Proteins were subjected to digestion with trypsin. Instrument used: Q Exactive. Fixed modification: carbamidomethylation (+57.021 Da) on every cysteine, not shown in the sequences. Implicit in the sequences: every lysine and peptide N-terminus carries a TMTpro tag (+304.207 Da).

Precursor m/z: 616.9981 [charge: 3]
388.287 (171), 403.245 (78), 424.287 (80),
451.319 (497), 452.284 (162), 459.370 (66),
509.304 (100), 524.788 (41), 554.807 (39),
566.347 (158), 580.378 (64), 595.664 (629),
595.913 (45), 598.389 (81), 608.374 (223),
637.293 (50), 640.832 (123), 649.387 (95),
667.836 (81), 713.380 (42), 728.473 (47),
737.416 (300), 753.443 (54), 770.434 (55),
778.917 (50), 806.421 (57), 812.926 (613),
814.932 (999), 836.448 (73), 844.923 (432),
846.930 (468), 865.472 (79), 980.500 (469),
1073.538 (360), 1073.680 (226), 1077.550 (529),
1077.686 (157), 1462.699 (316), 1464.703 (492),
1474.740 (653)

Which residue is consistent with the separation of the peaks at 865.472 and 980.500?
The two peaks differ by 115.028; this matches aspartate (D), residue mass 115.027.

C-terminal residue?
It is lysine (K).

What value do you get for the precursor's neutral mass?
Applying (m/z − 1.00728) × 3 yields 1847.972 Da.

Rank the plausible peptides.
FGVEQDRM(ox)DK
Estimated confidence: very strong, 99%

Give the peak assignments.
  451.319 y1
  566.347 y2
  713.380 y3
  452.284 b1
  509.304 b2
  608.374 b3
  737.416 b4
  865.472 b5
  980.500 b6
  649.387 y3-CH4SO
  424.287 a1
  580.378 a3
  595.664 parent-CH4SO^3+

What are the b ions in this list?
b1, b2, b3, b4, b5 and b6.

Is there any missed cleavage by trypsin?
Missed cleavages: 1; C-terminal to R7.

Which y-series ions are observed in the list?
y1, y2 and y3.

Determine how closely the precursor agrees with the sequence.
Using the theoretical m/z of 616.9972, one obtains an error of +1.5 ppm.